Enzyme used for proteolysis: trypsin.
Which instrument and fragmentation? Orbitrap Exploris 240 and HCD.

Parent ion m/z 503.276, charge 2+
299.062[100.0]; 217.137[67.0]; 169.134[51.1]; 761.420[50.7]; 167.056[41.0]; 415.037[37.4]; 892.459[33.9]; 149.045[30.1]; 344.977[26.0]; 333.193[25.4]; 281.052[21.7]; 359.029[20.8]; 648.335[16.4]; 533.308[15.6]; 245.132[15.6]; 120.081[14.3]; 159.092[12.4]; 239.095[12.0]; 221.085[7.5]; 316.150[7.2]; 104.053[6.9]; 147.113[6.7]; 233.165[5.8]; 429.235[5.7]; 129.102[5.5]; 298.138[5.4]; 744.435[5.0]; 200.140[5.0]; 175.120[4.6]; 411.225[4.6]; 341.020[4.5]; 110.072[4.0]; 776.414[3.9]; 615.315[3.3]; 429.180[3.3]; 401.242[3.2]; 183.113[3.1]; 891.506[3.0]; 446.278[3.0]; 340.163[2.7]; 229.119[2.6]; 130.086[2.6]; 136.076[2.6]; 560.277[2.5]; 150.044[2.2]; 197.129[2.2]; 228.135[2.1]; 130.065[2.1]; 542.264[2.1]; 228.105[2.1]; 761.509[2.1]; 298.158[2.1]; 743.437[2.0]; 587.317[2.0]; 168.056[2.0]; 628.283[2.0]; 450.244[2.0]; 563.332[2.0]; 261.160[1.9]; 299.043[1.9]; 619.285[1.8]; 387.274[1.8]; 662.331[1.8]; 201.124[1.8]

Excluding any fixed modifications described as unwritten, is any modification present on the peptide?
No modifications to list.

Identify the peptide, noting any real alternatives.
LMIDSLWK (confidence 99%)

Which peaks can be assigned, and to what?
217.14: a2, 761.42: y6, 892.46: y7, 333.19: y2, 648.34: y5, 533.31: y4, 245.13: b2, 159.09: W immonium, 316.15: internal-IDS, 104.05: M immonium, 147.11: y1, 429.24: internal-IDSL, 129.10: y1-H2O, 298.14: internal-IDS-H2O, 446.28: y3, 130.09: y1-NH3, 560.28: b5, 542.26: b5-H2O

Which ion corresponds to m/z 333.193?
The peak at m/z 333.193 belongs to y2, i.e. the last 2 residues (WK), charge 1+.

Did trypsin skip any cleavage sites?
Zero.